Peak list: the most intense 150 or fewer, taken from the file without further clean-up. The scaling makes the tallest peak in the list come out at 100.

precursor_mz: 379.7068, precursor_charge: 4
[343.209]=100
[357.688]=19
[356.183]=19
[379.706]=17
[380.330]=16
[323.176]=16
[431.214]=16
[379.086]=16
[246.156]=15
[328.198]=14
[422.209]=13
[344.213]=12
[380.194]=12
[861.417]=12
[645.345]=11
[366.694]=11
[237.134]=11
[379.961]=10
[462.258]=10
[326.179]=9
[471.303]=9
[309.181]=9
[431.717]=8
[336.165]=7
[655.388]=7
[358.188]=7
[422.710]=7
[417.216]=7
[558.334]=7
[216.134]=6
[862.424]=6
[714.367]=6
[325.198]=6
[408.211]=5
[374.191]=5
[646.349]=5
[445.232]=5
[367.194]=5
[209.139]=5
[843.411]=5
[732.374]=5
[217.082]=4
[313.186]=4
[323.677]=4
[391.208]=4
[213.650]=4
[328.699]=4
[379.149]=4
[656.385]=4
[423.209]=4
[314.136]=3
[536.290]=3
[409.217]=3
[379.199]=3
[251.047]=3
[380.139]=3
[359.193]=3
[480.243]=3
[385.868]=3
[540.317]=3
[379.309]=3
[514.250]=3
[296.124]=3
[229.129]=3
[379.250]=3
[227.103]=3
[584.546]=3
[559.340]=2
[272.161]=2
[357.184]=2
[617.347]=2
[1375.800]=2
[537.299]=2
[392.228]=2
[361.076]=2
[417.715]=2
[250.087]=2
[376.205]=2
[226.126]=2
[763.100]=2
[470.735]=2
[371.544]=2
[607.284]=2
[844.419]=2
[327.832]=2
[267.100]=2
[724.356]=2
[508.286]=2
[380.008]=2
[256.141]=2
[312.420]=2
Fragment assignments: 343.21 y3, 357.69 b6-H2O^2, 356.18 b3-H2O, 379.71 precursor^4, 323.18 b5^2, 431.21 b7^2, 246.16 y2, 328.20 y6^2, 422.21 b7-H2O^2, 344.21 y3 iso1, 861.42 b7, 645.35 b5, 366.69 b6^2, 237.13 b2, 379.96 precursor^4 iso1, 326.18 y3-NH3, 471.30 y4, 431.72 b7^2 iso1, 655.39 y6, 358.19 b6-H2O^2 iso1, 422.71 b7-H2O^2 iso1, 558.33 y5, 216.13 internal SK, 862.42 b7 iso1, 714.37 b6-H2O, 325.20 y3-H2O, 374.19 b3, 646.35 b5 iso1, 445.23 b4, 367.19 b6^2 iso1, 209.14 a2, 843.41 b7-H2O, 732.37 b6, 217.08 internal SE, 313.19 internal PSK, 323.68 b5^2 iso1, 328.70 y6^2 iso1, 423.21 b7-H2O^2 iso2, 314.14 internal SEP, 536.29 y9^2, 409.22 internal HAK(+72.02), 359.19 internal AK(+72.02)S, 540.32 y5-H2O, 514.25 b9-H2O^2, 296.12 internal SEP-H2O, 229.13 y2-NH3, 227.10 internal EP, 559.34 y5 iso1, 272.16 internal AK(+72.02), 357.18 b3-H2O iso1, 617.35 a5, 470.74 b8-H2O^2, 844.42 b7-H2O iso1, 508.29 internal VHAK(+72.02)
Suggested sequence: HVHAK(+72.02)SEPSKPAR
P(correct): 90%
Modifications: lactylation on K5
Formula: C65H106N22O20
Calculated mass: 1514.7954 Da
Bond coverage: 10 of 12
Protein: Biorientation of chromosomes in cell division protein 1-like 1 (BOD1L1, Q8NFC6)
Species: Homo sapiens
Neutral mass: 1514.798 Da
Order not shown by the fragments: H1-V2, A12-R13

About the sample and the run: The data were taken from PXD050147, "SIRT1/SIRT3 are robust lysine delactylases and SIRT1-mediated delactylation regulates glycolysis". Derived from Homo sapiens. Conditions of this sample: strain: HepG2; material: cells; health: hepatoblastoma; genotype: SIRT1 knockout; extract: lysine lactylation peptide enrichment (pan anti-Kla). Protease used: trypsin. Instrument = Q Exactive HF; fragmentation = HCD.